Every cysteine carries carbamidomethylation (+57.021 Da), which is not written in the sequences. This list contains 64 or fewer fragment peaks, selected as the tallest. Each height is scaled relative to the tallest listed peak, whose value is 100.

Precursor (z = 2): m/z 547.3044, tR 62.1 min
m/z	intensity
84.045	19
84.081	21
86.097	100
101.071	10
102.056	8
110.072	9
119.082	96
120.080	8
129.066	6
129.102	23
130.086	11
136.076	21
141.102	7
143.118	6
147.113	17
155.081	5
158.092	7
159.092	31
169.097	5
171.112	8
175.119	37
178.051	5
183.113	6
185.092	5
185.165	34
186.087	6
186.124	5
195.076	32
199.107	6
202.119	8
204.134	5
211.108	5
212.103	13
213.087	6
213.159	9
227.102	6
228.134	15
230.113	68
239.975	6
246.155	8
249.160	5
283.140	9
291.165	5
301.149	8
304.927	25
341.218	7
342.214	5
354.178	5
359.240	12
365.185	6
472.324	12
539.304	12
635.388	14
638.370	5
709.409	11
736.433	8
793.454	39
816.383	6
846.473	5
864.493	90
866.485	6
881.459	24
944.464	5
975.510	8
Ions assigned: 86.097 immonium L/I | 864.493 y8 | 230.113 b2 | 793.454 y7 | 175.119 y1 | 136.076 immonium Y | 84.045 immonium Q-NH3 | 635.388 y5 | 212.103 b2-H2O | 359.240 y3 | 472.324 y4 | 101.071 immonium Q | 283.140 b3-H2O | 736.433 y6 | 246.155 y2 | 301.149 b3 | 202.119 a2 | 158.092 y1-NH3 | 213.087 b2-NH3 | 129.066 internal-AG | 342.214 y3-NH3
Peptide: TQAGTYIIAR [near certain]
Molecular formula: C48H80N14O15
Precursor error: +1.4 ppm
Matched intensity: 48%
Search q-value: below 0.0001
Residues the ladder does not order: T1-Q2

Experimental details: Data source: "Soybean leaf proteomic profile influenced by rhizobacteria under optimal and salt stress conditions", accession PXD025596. The sample was taken from Glycine max. Recorded for this sample: material: leaf; setting: growth chamber, vermiculite; time: 28 days after planting. Proteins were subjected to digestion with trypsin. Tandem mass spectra were obtained on Q Exactive HF.